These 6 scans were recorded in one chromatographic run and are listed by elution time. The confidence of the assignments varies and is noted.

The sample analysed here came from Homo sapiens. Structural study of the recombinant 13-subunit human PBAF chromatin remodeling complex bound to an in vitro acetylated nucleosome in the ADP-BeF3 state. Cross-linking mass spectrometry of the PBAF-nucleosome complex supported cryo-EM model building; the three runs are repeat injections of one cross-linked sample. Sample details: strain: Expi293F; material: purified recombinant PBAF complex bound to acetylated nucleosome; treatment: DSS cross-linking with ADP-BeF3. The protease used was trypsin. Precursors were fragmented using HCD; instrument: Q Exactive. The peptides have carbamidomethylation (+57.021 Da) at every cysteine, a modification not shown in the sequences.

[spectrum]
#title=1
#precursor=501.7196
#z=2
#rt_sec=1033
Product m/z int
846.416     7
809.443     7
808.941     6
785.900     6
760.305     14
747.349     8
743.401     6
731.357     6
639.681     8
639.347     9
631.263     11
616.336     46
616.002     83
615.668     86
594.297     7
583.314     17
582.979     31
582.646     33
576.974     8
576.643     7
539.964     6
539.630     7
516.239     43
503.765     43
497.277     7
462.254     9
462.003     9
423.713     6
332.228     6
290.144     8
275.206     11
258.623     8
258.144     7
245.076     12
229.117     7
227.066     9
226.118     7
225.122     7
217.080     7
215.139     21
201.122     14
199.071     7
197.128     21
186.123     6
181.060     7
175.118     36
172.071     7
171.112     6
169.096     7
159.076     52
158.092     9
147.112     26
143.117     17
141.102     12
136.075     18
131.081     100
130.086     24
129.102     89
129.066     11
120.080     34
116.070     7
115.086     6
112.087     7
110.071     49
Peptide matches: {"EIEDPEDR": "85%"}
Molecular formula: C40H63N11O19; Mass error: -5.5 ppm; Bond coverage: 5 of 7; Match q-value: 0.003
Labelled peaks:
mz,ion
516.239,y4
175.118,y1
215.139,a2
760.305,y6
631.263,y5
158.092,y1-NH3
258.623,y4++
290.144,y2
225.122,b2-H2O
112.087,imm R-NH3

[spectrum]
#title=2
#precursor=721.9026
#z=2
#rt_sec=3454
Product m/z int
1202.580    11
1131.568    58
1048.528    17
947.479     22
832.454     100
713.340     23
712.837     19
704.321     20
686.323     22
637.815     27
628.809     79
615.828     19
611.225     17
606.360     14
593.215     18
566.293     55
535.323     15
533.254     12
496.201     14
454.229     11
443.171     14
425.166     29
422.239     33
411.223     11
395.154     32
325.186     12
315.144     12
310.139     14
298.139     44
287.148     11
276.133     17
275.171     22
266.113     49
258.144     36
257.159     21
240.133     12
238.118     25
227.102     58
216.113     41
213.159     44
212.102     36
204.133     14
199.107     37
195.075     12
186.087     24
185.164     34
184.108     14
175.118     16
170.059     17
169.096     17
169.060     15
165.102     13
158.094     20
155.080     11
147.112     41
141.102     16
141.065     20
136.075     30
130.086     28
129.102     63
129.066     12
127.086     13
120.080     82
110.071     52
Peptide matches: {"LVVPATQCGSLIGK": "75%"}
Labelled peaks:
mz,ion
129.102,y1-H2O
566.293,y11++
213.159,b2
147.112,y1
185.164,a2
130.086,y1-NH3
615.828,y12++
204.133,y2

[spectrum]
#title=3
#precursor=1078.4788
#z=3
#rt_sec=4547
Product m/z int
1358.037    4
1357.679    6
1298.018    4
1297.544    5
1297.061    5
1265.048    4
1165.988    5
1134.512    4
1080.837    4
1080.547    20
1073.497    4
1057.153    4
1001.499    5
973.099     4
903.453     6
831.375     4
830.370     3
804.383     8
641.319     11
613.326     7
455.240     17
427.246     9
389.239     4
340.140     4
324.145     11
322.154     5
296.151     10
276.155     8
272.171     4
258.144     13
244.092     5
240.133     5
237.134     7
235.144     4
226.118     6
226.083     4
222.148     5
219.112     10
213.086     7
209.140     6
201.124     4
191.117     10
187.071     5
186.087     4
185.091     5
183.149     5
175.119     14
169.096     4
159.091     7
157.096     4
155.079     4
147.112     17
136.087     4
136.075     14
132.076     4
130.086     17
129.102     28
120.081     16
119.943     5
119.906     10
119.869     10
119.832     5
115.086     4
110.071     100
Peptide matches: {"AFVHWYVGEGMEEGEFSEAREDM[Oxidation]AALEK": "45%", "AFVHWYVGEGM[Oxidation]EEGEFSEAREDMAALEK": "40%"}
Positional isomers that this scan does not fully resolve.
Labelled peaks (first sequence):
mz,ion
110.071,imm H
129.102,y1-H2O
147.112,y1
130.086,y1-NH3
455.240,b4
120.081,imm F
136.075,imm Y
258.144,y2-H2O
324.145,internal HW
641.319,b5
191.117,a2
219.112,b2
296.151,internal HW-CO
427.246,a4
804.383,b6
276.155,y2
237.134,internal VH
159.091,imm W
613.326,a5
903.453,b7
209.140,internal VH-CO
1165.988,y21++
1297.061,y23++
187.071,internal GE
244.092,internal GEG
1265.048,y23-CH4SO++
157.096,internal VG
389.239,y3
226.083,internal GEG-H2O

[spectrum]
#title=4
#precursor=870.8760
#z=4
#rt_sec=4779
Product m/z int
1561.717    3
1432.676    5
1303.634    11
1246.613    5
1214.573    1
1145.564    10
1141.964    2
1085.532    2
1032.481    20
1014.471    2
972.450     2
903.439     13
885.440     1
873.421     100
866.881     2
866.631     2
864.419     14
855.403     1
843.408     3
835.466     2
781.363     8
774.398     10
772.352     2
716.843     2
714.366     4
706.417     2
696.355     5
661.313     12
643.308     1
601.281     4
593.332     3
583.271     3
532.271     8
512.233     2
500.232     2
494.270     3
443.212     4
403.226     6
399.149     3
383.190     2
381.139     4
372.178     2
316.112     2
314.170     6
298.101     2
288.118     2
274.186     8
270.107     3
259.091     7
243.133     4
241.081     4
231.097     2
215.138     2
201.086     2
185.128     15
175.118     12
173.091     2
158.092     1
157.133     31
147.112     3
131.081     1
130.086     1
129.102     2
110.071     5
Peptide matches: {"AESLIHCSQCENSGHPSCLDMTMELVSM[Oxidation]IK": "90%"}
Molecular formula: C140H230N40O51S6; Mass error: -6.0 ppm; Bond coverage: 8 of 29; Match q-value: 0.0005
Labelled peaks:
mz,ion
110.071,imm H
147.112,y1
593.332,y5
494.270,y4
270.107,b3-H2O
866.881,precursor-NH3++++ M+1
201.086,b2
173.091,a2
288.118,b3
383.190,b4-H2O
706.417,y6
1141.964,b20++
129.102,y1-H2O
866.631,precursor-NH3++++
835.466,y7
130.086,y1-NH3

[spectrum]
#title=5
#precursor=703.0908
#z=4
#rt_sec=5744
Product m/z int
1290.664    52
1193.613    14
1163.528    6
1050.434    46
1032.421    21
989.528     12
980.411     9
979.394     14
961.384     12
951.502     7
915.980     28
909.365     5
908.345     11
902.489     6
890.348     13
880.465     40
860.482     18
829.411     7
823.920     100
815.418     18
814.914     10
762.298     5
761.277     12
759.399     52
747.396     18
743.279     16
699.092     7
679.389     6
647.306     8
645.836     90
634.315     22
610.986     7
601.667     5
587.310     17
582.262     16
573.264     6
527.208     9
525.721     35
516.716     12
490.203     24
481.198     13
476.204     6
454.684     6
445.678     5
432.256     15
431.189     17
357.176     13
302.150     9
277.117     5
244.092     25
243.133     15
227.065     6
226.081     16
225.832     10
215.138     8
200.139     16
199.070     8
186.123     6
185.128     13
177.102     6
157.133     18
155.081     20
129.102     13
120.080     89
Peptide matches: {"EDGKDSEFAAIENLPGFELLSDREK": "99%"}
Molecular formula: C122H189N31O45; Mass error: -4.0 ppm; Bond coverage: 12 of 24; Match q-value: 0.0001
Labelled peaks:
mz,ion
823.920,y14++
645.836,y11++
120.080,imm F
759.399,y13++
1290.664,y11
1050.434,b10
880.465,y15++
525.721,b10++
915.980,y16++
244.092,internal EN
490.203,b9++
634.315,y5
1032.421,b10-H2O
155.081,internal PG
747.396,y6
815.418,y14-H2O++ M+1
157.133,internal AI-CO
860.482,y7
587.310,y15+++
431.189,internal PGFE
743.279,b7-H2O
226.081,internal EN-H2O
582.262,b11++
432.256,y3
243.133,internal IE
979.394,b9
1193.613,y10
890.348,b8-H2O
357.176,internal IEN
481.198,b9-H2O++
185.128,internal AI
129.102,y1-H2O
989.528,y8
961.384,b9-H2O
516.716,b10-H2O++
814.914,y14-H2O++
302.150,internal PGF
527.208,b5-H2O
215.138,internal IE-CO
610.986,y16+++
951.502,y17++
186.123,internal GK
1163.528,b11
454.684,b8++
227.065,b2-H2O
277.117,internal EF
445.678,b8-H2O++

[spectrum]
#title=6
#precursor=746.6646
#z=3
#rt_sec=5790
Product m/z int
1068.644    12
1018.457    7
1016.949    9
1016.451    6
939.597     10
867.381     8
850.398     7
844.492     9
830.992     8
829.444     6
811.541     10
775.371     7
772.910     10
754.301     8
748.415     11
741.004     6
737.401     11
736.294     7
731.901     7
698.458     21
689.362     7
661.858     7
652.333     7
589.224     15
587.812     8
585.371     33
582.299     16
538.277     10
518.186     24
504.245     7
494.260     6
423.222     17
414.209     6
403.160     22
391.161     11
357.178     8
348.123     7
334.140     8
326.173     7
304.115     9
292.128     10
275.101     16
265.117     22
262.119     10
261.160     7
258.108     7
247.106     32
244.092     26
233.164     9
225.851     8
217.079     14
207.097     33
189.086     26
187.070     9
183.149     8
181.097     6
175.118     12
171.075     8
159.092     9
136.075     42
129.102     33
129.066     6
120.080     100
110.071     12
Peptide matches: {"EYQDAFLFNELKGETMDTS": "60%"}
Labelled peaks:
mz,ion
120.080,imm F
136.075,imm Y
207.097,y2
189.086,y2-H2O
518.186,b4-H2O
403.160,b3-H2O
265.117,a2
275.101,b2-H2O
589.224,b5-H2O
391.161,internal FNE
304.115,y3-H2O
1016.949,b17++ M+1
754.301,b6
867.381,b7
334.140,internal DAF
357.178,internal NEL
736.294,b6-H2O
348.123,internal TMD
504.245,internal LFNE
741.004,precursor-NH3+++
1016.451,b17++